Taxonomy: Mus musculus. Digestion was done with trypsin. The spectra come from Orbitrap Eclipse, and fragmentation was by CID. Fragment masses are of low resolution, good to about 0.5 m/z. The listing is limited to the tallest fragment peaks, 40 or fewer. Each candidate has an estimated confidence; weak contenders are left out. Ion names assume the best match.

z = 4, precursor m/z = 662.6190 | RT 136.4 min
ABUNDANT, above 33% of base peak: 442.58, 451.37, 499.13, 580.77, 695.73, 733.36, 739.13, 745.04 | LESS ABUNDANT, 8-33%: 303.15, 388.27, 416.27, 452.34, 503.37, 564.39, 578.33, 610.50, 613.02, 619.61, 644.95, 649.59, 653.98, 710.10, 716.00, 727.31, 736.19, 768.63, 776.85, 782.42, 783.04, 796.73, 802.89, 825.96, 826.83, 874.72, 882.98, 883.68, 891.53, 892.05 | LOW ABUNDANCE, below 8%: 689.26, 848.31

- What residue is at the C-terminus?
  Lysine, K.

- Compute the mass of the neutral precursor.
  A neutral mass of 2646.447 Da follows from (m/z − 1.00728) × 4.

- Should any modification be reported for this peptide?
  Yes. Reportable: acetylation on the N-terminus, a TMTpro tag on K16 and a TMTpro tag on K17.

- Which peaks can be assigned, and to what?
  y_1 (451.37); y_2 (883.68); y_2^2 (442.58); y_3^2 (499.13); y_5^2 (644.95); y_6^2 (695.73); y_8^2 (802.89); y_9^3 (578.33); b_2 (303.15); b_3 (416.27); b_4 (503.37); b_6 (689.26); b_13^2 (745.04); b_15^2 (882.98); b_10-H2O^2 (564.39); a_3 (388.27); y_1 M+1 (452.34)

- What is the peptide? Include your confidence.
  (+42.01)-MELSDANLQTLTEYLK(+304.21)K(+304.21) (almost certain, 99%)

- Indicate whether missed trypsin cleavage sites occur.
  After K16; 1 in total.